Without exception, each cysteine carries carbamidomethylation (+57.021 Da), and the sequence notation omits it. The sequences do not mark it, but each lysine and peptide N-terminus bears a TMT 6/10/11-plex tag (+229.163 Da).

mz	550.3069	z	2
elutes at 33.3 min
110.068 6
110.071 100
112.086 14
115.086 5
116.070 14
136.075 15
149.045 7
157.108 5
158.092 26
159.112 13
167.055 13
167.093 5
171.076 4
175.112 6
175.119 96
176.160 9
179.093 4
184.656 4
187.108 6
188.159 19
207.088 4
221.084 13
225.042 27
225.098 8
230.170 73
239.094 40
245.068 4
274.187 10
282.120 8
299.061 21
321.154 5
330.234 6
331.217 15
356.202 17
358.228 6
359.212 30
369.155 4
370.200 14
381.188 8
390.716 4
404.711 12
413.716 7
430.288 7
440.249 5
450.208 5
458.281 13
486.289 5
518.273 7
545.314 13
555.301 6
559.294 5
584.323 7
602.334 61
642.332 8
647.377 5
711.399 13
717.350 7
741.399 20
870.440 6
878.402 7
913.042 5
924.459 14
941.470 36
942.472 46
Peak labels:
imm(H)	110.071
y(1)	175.119
intact tag	230.170
b(4)	602.334
b(1)	359.212
y(1)-NH3	158.092
y(7)	741.399
a(1)	331.217
b(5)^2+	370.200
imm(R-NH3)	112.086
b(3)	545.314
b(2)	458.281
int(VS-CO)	159.112
b(6)-H2O^2+	404.711
y(2)	274.187
int(SGH)	282.120
int(HS)	225.098
y(6)	642.332
int(VSGH)	381.188
b(4)-H2O	584.323
b(6)^2+	413.716
a(2)	430.288
int(VS)	187.108
y(5)	555.301
y(1)-H2O	157.108
int(HS-H2O)	207.088
Interpretation: EVSGHSVR
Estimated probability: 0.99
Elemental formula: C43[13C]4H79N14[15N]O15; Share of listed intensity explained: 58%; Bonds covered: 7 of 7; Neutral mass: 1098.599 Da; Order taken from the database: none

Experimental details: Sample species: Homo sapiens. Digested with trypsin. Acquisition instrument: Q Exactive.